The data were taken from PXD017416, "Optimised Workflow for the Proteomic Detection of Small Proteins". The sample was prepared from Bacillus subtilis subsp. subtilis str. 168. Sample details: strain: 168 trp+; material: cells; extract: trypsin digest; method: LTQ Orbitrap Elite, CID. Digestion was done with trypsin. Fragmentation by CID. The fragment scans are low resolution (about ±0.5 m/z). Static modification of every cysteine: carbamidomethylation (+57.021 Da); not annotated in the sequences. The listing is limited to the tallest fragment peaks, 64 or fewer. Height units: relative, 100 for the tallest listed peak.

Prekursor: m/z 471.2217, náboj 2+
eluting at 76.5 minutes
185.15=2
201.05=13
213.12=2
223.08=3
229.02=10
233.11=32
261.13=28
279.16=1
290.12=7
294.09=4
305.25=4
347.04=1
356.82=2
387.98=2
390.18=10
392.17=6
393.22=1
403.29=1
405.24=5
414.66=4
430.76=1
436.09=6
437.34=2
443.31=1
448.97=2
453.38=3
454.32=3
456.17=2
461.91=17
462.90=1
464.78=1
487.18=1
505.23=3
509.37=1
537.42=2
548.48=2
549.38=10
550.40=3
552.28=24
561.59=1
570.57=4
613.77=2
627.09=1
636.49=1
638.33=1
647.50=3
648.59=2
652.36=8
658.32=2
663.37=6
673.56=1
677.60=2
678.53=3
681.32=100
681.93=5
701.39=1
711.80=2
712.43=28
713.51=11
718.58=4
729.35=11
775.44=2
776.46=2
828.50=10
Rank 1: IFEFDDR
Posterior probability: 0.98
Molecular formula: C43H60N10O14
Calculated mass: 940.4290 Da
Mass error: -0.2 ppm
Explained intensity: 53%
Backbone bonds with an ion: 5 of 6
From protein: UPF0053 protein YhdP (yhdP, O07585)
Location: 208-214
Species: Bacillus subtilis
Neutral mass: 940.429 Da
Stretches of unproven order: D6-R7
Fragment assignments: y2 (290.12); y3 (405.24); y4 (552.28); y5 (681.32); y6 (828.50); y6++ (414.66); b2 (261.13); b3 (390.18); b4 (537.42); b5 (652.36); y5-H2O (663.37); a2 (233.11)